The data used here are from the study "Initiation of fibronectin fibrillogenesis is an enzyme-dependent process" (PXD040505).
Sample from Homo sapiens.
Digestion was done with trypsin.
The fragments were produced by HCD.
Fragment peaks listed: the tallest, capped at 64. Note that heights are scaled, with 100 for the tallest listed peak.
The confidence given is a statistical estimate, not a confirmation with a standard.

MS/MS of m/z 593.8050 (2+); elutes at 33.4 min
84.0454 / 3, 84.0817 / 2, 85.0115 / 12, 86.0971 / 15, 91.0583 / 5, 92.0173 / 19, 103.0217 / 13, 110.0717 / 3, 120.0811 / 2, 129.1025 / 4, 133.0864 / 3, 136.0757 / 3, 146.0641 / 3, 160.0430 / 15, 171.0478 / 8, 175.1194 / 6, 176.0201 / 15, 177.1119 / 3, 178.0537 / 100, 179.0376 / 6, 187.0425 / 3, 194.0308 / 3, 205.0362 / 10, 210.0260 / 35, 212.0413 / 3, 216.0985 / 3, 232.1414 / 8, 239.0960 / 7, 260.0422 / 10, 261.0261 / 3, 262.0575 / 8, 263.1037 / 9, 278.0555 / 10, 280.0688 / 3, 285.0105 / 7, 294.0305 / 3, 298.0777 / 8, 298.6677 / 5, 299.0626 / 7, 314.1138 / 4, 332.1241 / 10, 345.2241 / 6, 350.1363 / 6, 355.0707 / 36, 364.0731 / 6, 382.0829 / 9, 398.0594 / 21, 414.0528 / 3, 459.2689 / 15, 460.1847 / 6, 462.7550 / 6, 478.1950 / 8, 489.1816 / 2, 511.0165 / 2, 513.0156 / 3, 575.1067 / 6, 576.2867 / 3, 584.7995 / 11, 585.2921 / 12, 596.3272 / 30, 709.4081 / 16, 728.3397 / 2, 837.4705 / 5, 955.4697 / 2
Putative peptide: (fo)-FSSQIHNLGR (85%)
Elemental formula: C51H79N17O16
Matched intensity: 30%
Backbone bonds with an ion: 8 of 9
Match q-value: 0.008
Taxon: Homo sapiens
Observed mass: 1185.595 Da
Residues the ladder does not order: F1-S2
Annotated peaks: 84.0454 is Q-NH3 immonium; 86.0971 is L/I immonium; 110.0717 is H immonium; 120.0811 is F immonium; 175.1194 is y1; 232.1414 is y2; 263.1037 is b2; 298.6677 is y5 2+; 332.1241 is b3-H2O; 345.2241 is y3; 350.1363 is b3; 459.2689 is y4; 460.1847 is b4-H2O; 462.7550 is y8 2+; 478.1950 is b4; 584.7995 is precursor-H2O 2+; 585.2921 is precursor-NH3 2+; 596.3272 is y5; 709.4081 is y6; 728.3397 is b6; 837.4705 is y7; 955.4697 is b8